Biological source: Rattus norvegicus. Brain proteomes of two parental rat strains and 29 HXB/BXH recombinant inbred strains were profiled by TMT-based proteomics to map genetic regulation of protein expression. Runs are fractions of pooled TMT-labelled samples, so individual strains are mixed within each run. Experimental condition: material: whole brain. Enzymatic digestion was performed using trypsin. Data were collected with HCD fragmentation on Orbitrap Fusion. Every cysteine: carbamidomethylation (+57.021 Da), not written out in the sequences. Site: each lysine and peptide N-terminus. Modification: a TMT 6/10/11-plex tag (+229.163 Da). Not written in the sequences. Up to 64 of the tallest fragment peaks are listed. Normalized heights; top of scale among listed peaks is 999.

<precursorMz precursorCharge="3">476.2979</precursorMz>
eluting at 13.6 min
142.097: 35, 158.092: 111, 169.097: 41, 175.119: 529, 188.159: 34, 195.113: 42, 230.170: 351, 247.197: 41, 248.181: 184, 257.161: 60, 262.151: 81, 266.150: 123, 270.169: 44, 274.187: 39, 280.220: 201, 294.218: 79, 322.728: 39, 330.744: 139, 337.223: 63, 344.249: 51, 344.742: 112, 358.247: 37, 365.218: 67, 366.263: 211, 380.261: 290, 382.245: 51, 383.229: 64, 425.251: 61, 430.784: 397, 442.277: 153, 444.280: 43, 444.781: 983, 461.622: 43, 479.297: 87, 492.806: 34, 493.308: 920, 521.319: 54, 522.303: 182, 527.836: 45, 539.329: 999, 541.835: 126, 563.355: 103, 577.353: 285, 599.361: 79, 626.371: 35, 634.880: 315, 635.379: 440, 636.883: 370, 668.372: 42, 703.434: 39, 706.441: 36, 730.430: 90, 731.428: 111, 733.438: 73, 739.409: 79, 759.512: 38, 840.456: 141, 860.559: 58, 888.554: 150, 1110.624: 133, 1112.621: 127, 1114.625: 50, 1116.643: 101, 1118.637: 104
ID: KTAEPPAVR
Probability correct: 0.99
Next best: none found
Mods: only the fixed ones
Calculated monoisotopic mass: 1425.8709 Da
Explained intensity: 60%
Backbone bonds with an ion: 8 of 8
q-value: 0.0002
Measured neutral mass: 1425.872 Da
Residues whose order the peaks leave open: none
Fragment matches:
175.119,y1
274.187,y2
442.277,y4
539.329,y5
270.169,y5^2
668.372,y6
739.409,y7
840.456,y8
294.218,b1^2
344.742,b2^2
759.512,b3
380.261,b3^2
888.554,b4
444.781,b4^2
493.308,b5^2
541.835,b6^2
577.353,b7^2
158.092,y1-NH3
257.161,y2-NH3
425.251,y4-NH3
522.303,y5-NH3
860.559,a4
169.097,internal PA
195.113,internal PP
266.150,internal PPA
365.218,internal PPAV
230.170,whole tag